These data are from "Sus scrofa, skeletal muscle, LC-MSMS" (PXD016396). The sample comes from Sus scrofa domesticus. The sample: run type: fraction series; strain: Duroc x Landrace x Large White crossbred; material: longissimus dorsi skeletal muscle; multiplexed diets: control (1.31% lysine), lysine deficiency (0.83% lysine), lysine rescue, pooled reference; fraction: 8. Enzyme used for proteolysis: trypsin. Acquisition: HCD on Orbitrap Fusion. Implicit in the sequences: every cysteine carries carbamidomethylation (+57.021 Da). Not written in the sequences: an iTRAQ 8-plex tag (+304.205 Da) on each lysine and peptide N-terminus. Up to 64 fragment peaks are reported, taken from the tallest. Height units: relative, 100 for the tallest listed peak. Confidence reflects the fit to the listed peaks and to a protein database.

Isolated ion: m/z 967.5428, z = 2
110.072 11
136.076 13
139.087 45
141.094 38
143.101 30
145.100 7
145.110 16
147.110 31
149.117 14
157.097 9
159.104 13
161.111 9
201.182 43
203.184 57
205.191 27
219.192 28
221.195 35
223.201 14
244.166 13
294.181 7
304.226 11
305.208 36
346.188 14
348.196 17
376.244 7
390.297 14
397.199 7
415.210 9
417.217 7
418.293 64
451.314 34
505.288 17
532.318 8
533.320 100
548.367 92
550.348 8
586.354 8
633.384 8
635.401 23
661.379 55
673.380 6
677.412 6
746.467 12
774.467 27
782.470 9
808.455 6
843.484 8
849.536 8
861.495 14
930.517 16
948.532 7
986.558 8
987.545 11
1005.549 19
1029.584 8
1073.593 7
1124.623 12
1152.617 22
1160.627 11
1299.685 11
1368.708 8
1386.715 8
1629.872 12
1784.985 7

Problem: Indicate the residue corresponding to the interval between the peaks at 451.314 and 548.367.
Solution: Gap 97.053: proline (P), residue mass 97.053.

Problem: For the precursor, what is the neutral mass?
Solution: 1933.071 Da, where the mass equals 2 times (m/z − 1.00728).

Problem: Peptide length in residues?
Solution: 12 residues.

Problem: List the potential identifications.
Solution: IDQLSSGFFSPK
Probability correct: 0.99

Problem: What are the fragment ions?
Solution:
a1: 390.297
b1: 418.293
y1: 451.314
b2: 533.320
y2: 548.367
a3: 633.384
y3: 635.401
b3: 661.379
a4: 746.467
b4: 774.467
y4: 782.470
b5-H2O: 843.484
b5: 861.495
b6-H2O: 930.517
b6: 948.532
y6: 986.558
b7-H2O: 987.545
b7: 1005.549
y7: 1073.593
a8: 1124.623
b8: 1152.617
y8: 1160.627
b9: 1299.685
b10-H2O: 1368.708
b10: 1386.715